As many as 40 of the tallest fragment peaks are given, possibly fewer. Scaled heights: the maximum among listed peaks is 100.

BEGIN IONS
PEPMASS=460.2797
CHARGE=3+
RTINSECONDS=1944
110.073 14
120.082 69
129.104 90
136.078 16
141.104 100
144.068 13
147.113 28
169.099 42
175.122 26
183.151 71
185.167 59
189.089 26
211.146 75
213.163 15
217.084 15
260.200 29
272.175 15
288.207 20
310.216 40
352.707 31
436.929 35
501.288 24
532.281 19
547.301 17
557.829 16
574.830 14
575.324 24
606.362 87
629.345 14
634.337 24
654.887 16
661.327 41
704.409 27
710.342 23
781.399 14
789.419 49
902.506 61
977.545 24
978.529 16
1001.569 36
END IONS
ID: unknown
Precursor neutral mass: 1377.817 Da

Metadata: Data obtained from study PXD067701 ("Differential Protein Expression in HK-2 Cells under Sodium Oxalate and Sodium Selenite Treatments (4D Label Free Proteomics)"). Sample: Homo sapiens. Experimental condition: strain: HK-2; material: cells. Proteolytic enzyme: trypsin. Tandem mass spectra were obtained on Q Exactive by means of HCD fragmentation.